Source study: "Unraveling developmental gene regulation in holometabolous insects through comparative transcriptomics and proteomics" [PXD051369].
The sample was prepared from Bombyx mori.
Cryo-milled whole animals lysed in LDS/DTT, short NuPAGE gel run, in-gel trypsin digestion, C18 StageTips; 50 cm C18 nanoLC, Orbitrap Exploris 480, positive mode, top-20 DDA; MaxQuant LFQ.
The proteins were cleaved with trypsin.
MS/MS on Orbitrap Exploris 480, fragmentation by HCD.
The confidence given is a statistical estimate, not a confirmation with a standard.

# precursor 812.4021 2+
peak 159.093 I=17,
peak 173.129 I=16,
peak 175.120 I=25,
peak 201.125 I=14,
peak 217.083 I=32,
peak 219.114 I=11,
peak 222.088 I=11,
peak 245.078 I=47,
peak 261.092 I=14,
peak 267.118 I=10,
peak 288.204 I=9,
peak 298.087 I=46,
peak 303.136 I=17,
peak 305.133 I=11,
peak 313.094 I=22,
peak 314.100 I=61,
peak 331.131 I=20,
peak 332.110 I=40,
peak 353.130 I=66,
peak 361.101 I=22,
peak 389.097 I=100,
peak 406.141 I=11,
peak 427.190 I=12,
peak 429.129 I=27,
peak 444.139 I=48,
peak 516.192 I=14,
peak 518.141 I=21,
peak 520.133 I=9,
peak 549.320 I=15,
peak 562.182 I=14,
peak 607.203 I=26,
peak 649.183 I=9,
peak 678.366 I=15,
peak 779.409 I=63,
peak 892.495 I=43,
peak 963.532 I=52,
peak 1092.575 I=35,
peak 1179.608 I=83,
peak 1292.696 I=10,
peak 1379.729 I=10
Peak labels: 175.120 [y1+ +R], 288.204 [y2+ +L], 549.320 [y4+ +NF], 678.366 [y5+ +E], 779.409 [y6+ +T], 892.495 [y7+ +I], 963.532 [y8+ +A], 1092.575 [y9+ +E], 1179.608 [y10+ +S], 1292.696 [y11+ +L], 1379.729 [y12+ +S], 245.078 [b2+ +DE], 332.110 [b3+ +S], 314.100 [b3-H2O+], 217.083 [a2+], 173.129 [int SL-CO], 201.125 [int SL]
Ranked matches:
1) DESLSEAITENFLR (confidence 99%)
PTMs: none
Elemental formula: C69H110N18O27
Error: +6.7 ppm
Share of listed intensity explained: 51%
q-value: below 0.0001
From protein: Maestro heat-like repeat-containing protein family member 1 (A0A8R2LUN3)
Location: 1148-1161
Taxon: Bombyx mori
Observed mass: 1622.790 Da